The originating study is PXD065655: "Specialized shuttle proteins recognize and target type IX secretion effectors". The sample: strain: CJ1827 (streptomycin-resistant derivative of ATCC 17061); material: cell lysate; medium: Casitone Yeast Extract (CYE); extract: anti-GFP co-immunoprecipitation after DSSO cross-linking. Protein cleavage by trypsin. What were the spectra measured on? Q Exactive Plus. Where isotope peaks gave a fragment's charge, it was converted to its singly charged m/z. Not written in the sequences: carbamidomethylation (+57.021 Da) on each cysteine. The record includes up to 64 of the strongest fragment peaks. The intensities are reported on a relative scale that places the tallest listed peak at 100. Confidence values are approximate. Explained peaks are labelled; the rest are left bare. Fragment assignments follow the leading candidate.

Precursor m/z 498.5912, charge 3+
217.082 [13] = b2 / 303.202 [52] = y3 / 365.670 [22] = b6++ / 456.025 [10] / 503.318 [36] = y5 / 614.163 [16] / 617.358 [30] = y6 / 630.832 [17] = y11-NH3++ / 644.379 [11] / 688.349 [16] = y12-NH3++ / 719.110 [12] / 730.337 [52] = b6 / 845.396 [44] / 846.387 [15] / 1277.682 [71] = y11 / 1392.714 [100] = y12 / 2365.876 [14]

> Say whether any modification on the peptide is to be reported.
No, none.

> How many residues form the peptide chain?
Its length is 13 residues.

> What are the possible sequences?
TDDRLEFNSIVGK - 99%

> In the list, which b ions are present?
b2 and b6.